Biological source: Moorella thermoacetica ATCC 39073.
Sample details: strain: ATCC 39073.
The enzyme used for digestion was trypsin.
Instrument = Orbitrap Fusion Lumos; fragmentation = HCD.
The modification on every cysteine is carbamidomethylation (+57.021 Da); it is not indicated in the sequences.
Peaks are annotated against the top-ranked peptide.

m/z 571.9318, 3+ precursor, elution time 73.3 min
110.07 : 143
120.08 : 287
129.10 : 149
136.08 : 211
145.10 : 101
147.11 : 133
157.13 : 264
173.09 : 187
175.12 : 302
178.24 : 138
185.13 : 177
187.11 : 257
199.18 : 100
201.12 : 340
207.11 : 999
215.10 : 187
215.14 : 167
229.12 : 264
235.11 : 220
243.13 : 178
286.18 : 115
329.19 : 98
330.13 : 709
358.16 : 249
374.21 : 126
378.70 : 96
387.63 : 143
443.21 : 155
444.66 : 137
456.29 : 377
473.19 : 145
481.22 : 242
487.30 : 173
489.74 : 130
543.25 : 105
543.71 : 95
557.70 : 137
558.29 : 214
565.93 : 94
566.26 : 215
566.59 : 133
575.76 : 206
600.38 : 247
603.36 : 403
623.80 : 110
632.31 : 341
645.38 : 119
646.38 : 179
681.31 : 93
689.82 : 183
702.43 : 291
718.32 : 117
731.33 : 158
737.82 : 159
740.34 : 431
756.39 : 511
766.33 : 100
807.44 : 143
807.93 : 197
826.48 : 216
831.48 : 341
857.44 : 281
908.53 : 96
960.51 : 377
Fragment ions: {"a_2": 207.11, "y_13²⁺": 740.34, "y_11²⁺": 632.31, "y_1": 175.12, "imm F": 120.08, "y_5": 600.38, "b_2": 235.11, "y_7": 826.48, "precursor-NH3³⁺": 566.26, "y_10²⁺": 575.76, "y_12²⁺": 689.82, "y_4": 487.30, "y_13-H2O²⁺": 731.33, "y_3": 374.21, "precursor-H2O³⁺": 565.93, "y_12-NH3²⁺": 681.31}
Proposed peptide: SFTDIGDNPELIQAR plus a calcium ion in place of two protons (+37.947 Da), site not determined (strong)
Species: Moorella thermoacetica